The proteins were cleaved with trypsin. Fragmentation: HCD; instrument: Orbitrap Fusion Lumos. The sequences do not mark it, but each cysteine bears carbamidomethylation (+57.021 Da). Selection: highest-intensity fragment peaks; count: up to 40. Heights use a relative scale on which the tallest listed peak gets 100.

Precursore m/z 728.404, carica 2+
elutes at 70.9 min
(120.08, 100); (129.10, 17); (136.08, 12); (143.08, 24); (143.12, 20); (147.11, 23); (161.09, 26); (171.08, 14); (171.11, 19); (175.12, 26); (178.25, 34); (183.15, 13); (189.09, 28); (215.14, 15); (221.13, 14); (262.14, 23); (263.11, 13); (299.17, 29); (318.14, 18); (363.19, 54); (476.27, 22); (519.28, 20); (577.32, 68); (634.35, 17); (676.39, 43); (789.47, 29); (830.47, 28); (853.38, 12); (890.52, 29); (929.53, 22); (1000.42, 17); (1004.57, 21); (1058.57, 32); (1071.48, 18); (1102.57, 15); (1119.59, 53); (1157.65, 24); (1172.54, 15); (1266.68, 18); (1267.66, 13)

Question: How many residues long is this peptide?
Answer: It has 14 residues.

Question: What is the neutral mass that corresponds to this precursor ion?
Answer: 1454.793 Da. Working: subtract the proton mass 1.00728 from the m/z, then multiply by 2.

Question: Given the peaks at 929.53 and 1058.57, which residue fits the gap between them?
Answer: The gap equals 129.04 and corresponds to glutamate (E), which has a residue mass of 129.04.

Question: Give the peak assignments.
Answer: 147.11 = y1 +K | 262.14 = y2 +D | 519.28 = y5 +SLG | 830.47 = y8 +TPI | 929.53 = y9 +V | 1058.57 = y10 +E | 1157.65 = y11 +V | 171.11 = b2 +GI | 299.17 = b3 +Q | 129.10 = y1-18 | 634.35 = y12-18^2 | 143.12 = a2

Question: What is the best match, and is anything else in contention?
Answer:
- GIQVEVTPISLGDK	99%

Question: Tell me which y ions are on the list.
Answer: y1, y2, y5, y8, y9, y10 and y11.

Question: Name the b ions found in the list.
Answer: b2 and b3.

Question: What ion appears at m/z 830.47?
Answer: m/z 830.47 is y8: the last 8 residues (TPISLGDK), charge 1+.